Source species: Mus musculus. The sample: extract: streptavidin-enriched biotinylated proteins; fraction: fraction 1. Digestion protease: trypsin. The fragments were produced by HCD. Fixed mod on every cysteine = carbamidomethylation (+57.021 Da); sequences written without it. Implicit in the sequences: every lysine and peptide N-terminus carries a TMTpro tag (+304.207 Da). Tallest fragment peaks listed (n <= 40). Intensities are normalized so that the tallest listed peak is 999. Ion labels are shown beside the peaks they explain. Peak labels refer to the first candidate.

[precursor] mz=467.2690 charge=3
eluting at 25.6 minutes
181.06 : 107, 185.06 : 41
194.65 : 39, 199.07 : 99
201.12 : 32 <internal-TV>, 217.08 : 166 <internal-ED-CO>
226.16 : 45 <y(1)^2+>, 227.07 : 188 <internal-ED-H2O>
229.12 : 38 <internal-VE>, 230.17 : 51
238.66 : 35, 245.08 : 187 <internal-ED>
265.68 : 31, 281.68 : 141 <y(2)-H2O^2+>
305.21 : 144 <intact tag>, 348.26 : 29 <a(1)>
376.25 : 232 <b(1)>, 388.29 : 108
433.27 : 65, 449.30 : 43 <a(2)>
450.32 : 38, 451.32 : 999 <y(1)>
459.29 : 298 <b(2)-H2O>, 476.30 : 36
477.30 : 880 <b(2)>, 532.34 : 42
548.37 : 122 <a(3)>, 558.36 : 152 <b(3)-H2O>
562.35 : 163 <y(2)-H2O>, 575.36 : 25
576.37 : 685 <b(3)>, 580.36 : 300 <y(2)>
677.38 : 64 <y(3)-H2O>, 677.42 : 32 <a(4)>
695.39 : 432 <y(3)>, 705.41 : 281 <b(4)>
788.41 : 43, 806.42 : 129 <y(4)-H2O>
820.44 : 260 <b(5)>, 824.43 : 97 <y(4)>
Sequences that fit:
#1 ATVEDEK (confidence 99%)
Mods: only the fixed ones
Calculated monoisotopic mass: 1398.7852 Da
Bonds covered: 6 of 6
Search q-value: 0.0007
Measured neutral mass: 1398.785 Da
Order taken from the database: none